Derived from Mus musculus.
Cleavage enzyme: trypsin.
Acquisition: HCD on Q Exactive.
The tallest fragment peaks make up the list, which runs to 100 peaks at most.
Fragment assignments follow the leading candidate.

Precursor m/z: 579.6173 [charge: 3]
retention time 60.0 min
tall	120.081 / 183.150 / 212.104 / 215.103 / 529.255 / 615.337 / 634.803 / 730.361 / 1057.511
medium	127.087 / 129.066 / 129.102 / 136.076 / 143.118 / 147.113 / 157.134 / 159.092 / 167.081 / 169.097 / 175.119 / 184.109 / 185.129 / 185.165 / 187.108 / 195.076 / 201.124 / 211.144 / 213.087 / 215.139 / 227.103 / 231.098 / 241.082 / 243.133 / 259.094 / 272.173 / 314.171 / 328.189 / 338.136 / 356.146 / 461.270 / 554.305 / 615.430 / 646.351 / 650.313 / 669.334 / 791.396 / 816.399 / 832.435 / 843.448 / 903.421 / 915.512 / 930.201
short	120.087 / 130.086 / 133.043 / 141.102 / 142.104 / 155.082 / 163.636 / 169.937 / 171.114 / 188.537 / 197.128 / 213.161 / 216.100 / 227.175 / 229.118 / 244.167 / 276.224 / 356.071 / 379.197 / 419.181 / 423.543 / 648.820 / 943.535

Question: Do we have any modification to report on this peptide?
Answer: No, there is none to report.

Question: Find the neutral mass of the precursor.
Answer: Neutral mass: 1735.830 Da; formula: (m/z − 1.00728) × 3.

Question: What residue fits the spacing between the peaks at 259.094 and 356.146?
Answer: The gap equals 97.052 and corresponds to proline (P), which has a residue mass of 97.053.

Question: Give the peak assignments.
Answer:
immonium F	120.081
y1	175.119
a2	231.098
b2-H2O	241.082
b2	259.094
b3-H2O	338.136
b3	356.146
y9++	529.255
y4	554.305
y11++	634.803
y5	669.334
y6	816.399
y7	903.421
y9	1057.511

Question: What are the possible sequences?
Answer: EEPLPNPGSFDELHR (near certain, 99%)

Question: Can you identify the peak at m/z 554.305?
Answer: The ion at m/z 554.305 is y4, corresponding to the last 4 residues (ELHR), charge 1+.

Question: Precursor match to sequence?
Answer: +7.8 ppm, based on a calculated m/z of 579.6128.